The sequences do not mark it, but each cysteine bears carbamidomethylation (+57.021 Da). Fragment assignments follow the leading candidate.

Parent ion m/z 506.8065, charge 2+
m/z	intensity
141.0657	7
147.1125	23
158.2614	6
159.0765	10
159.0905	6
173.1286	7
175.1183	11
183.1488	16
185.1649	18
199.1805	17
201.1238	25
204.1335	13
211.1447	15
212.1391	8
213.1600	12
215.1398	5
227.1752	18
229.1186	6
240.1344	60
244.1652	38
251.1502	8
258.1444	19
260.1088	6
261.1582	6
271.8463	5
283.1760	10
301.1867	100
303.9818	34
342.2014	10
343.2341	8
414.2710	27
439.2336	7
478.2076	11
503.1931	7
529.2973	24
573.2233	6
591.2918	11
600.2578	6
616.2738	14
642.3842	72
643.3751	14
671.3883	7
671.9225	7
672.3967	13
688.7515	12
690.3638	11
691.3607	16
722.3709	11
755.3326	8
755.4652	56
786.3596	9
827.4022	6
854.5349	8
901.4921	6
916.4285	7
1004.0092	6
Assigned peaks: y1 +K at 147.1125, y2 +G at 204.1335, y3 +P at 301.1867, y4 +L at 414.2710, y5 +D at 529.2973, y6 +L at 642.3842, y7 +L at 755.4652, y8 +V at 854.5349, b2 +GT at 159.0765, b3 +V at 258.1444, y3-H2O at 283.1760, b2-H2O at 141.0657, b3-H2O at 240.1344, internal TV-CO at 173.1286, internal LP-CO at 183.1488, internal VL-CO at 185.1649, internal LL-CO at 199.1805, internal TV at 201.1238, internal LP at 211.1447, internal VL at 213.1600, internal LL at 227.1752, internal LD at 229.1186, internal LLD at 342.2014
Peptide call: GTVLLDLPGK [99%]
Elemental formula: C46H81N11O14
Matched intensity: 63%
Bond coverage: 8 of 9
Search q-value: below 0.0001
Neutral mass: 1011.598 Da
Residues the ladder does not order: G1-T2

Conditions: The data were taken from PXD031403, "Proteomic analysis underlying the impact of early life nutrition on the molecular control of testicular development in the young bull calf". Sample species: Bos taurus. Experimental condition: material: testes parenchyma. Proteins were cut into peptides with trypsin. Instrument: Q Exactive, HCD.